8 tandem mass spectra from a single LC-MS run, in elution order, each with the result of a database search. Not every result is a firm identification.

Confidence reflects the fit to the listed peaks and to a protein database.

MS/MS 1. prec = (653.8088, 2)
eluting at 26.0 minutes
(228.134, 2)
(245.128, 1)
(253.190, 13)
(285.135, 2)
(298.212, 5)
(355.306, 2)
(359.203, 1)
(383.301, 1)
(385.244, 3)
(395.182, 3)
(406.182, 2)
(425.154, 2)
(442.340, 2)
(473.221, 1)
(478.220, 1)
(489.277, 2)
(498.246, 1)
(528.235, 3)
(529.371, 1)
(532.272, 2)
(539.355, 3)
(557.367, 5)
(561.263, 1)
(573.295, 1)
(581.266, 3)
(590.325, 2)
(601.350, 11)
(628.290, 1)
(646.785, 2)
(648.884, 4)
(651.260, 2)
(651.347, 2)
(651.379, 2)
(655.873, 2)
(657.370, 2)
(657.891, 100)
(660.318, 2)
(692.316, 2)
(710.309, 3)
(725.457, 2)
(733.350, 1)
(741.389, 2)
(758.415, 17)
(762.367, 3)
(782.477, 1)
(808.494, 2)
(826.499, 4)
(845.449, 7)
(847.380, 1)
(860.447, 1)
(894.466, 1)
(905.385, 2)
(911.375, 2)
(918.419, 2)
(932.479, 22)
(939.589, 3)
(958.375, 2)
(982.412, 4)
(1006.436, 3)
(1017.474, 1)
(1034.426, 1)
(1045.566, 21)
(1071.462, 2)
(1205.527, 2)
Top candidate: NISETEVEETR, speculative; alternatively ETESSIVSDPSR, speculative
More than one peptide fits the precursor and some of the fragments.
Fragment assignments, taking the likeliest candidate:
228.134  b2+
528.235  b5-NH3+
762.367  y6+

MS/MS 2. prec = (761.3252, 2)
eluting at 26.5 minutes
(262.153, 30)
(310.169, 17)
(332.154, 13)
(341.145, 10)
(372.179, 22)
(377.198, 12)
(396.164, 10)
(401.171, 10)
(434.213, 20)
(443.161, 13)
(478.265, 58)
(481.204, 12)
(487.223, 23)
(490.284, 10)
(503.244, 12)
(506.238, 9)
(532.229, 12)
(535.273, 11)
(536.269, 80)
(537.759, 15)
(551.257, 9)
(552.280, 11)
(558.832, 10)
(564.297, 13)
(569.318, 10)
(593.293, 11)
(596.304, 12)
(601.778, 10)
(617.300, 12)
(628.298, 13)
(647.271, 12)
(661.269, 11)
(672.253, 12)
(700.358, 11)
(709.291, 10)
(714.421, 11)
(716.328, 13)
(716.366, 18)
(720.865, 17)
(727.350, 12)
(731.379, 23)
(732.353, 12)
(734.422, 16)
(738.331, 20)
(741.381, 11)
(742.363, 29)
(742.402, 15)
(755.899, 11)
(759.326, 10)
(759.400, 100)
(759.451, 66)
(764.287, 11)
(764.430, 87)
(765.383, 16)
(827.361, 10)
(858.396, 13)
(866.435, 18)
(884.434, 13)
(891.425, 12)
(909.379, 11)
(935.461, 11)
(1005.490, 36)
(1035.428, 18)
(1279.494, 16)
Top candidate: NKDEPDDDDPFSK, fair
Fragment assignments:
341.145  b3-NH3+
478.265  y4+
593.293  y5+
1035.428  y9+
1279.494  y11+

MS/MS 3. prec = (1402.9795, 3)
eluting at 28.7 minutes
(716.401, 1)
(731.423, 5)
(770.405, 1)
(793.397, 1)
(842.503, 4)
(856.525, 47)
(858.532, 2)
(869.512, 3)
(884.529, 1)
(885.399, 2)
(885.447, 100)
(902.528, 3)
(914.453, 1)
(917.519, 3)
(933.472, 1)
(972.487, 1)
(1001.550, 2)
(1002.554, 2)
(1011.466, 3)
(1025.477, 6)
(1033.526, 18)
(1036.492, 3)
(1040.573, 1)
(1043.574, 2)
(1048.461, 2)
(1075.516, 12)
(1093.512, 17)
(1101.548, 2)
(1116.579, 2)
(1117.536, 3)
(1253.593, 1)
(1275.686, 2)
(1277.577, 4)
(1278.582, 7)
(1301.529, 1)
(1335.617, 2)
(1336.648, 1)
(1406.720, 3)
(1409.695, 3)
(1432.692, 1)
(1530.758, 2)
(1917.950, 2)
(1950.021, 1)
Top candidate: unknown

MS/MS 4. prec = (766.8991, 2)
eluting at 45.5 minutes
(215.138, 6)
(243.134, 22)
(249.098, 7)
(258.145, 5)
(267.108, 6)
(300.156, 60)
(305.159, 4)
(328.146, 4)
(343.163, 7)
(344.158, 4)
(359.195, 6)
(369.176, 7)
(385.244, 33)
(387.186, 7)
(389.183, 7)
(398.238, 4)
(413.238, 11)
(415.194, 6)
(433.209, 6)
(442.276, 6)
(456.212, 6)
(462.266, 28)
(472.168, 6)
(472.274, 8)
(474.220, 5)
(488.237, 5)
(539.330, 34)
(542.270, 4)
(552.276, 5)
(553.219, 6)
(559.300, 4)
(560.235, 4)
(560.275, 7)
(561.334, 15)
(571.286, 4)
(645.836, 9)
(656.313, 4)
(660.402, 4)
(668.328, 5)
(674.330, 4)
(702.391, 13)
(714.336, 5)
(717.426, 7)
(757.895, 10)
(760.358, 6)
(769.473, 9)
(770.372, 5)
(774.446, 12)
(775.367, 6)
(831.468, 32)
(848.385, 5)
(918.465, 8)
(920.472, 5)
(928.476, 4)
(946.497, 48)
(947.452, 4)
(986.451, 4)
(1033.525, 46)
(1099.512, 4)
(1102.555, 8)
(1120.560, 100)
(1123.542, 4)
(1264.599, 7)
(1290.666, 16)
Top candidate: not identified

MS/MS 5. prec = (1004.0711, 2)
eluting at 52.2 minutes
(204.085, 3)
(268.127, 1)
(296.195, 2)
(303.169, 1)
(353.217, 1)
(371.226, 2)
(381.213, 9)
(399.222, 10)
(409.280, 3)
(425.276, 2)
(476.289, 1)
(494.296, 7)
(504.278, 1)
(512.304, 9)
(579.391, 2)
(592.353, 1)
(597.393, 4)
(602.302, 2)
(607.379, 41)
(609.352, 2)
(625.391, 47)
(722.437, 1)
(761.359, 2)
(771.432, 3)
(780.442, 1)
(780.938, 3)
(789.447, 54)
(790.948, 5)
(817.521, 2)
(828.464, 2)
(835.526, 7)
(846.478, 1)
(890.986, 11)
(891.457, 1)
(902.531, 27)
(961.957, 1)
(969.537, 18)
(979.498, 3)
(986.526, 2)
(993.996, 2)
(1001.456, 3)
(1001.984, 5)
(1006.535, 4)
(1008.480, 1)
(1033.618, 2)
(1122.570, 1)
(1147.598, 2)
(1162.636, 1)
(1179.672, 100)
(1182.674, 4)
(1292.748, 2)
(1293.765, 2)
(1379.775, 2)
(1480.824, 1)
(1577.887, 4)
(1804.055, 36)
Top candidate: no peptide assigned

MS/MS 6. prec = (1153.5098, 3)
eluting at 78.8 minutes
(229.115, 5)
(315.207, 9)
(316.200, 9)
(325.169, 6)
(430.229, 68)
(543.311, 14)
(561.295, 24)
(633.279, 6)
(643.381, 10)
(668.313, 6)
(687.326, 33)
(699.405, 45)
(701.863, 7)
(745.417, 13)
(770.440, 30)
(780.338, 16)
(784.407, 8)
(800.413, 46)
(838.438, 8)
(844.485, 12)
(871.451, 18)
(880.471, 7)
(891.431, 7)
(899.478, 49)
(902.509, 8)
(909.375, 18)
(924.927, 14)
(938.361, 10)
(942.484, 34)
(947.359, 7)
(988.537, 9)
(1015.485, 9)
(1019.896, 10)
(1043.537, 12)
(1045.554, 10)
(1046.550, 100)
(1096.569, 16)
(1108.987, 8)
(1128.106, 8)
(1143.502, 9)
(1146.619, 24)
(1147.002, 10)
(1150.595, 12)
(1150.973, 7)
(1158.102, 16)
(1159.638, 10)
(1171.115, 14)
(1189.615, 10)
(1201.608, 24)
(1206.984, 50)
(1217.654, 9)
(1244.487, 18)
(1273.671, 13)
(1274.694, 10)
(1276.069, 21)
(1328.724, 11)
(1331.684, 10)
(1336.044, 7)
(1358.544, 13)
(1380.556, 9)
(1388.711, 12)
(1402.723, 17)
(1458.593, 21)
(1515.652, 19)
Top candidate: unassigned
Several fragments fit a peptide of similar m/z: SAQESALIAATASDPLDVLVIGGGATGSGVALDAVTR, 3+, precursor 1151.94. Ions: b7+ 687.326, y7+ 745.417, b8+ 800.413, y8+ 844.485, b9+ 871.451, b10+ 942.484, y10+ 988.537, b11+ 1043.537, y12+ 1146.619, b13+ 1201.608, y13+ 1217.654, y15+ 1331.684, y16+ 1388.711

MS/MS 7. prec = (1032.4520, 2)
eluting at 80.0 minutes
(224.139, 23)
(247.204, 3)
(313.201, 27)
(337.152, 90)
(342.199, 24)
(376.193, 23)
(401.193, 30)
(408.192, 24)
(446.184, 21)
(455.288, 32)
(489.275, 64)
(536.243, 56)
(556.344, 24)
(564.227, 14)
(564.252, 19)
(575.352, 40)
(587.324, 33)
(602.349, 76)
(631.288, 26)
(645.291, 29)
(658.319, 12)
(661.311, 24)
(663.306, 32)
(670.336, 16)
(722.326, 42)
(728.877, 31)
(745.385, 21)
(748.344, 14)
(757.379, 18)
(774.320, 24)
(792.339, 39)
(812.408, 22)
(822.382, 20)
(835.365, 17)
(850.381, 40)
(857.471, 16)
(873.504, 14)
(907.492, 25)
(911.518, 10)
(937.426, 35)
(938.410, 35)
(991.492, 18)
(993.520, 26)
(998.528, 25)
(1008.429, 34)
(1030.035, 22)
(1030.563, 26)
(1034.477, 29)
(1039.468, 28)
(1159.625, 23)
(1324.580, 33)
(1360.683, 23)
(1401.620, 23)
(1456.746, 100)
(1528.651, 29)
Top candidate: none found

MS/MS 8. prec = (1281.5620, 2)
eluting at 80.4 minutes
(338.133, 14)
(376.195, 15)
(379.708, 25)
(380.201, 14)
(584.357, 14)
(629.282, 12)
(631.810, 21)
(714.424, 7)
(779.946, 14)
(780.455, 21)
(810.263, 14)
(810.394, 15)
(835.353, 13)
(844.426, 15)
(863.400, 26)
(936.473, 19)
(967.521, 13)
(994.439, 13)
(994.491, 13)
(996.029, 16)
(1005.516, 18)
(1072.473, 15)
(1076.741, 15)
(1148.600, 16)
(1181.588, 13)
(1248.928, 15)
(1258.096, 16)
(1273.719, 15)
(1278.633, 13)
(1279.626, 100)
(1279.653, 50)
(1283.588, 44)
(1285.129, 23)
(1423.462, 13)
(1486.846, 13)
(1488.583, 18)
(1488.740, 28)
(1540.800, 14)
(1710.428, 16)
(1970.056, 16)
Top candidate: QPEFTQLDMEMAFMPMEDMLK, tentative
Fragment assignments:
338.133  b3-NH3+
844.426  b7+
863.400  y7+
994.439  y8+
1072.473  b9-H2O+

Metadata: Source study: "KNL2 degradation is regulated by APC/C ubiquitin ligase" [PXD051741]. Sample from Arabidopsis thaliana. Peptides were generated by digestion with trypsin. Mass spectrometer: maXis.